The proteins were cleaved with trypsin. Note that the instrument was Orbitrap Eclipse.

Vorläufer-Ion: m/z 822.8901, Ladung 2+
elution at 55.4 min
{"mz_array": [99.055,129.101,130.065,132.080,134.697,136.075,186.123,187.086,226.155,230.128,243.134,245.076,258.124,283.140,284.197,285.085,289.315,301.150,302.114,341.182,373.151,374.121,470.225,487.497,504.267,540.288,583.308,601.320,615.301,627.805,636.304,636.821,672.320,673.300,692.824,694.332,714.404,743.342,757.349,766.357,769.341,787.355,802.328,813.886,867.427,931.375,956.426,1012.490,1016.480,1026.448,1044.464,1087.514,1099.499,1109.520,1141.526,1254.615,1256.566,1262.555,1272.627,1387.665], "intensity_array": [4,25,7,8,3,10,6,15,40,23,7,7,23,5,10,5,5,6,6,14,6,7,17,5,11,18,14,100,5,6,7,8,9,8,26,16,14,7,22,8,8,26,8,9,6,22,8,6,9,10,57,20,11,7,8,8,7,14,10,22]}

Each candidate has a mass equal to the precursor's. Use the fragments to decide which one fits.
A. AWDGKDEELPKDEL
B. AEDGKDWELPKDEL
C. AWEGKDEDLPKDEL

A, that is, AWDGKDEELPKDEL. The b and y ions that match come to 17 for A, 11 for B and 11 for C.

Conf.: secure
Annotated peaks: internal GK (186.123), internal PK (226.155), a2 (230.128), y2-18 (243.134), internal DE (245.076), b2 (258.124), internal DGK (301.150), internal WD (302.114), internal PKD (341.182), b3 (373.151), internal DEE (374.121), internal PKDE (470.225), y4 (504.267), y5-18 (583.308), y5 (601.320), y11-18^2+ (627.805), y11^2+ (636.821), b6 (673.300), b12^2+ (692.824), y12^2+ (694.332), y6 (714.404), b13^2+ (757.349), b7 (802.328), precursor-18^2+ (813.886), b8 (931.375), b9-18 (1026.448), b9 (1044.464), y9 (1087.514), b10 (1141.526), y11-18 (1254.615), y11 (1272.627), y12 (1387.665)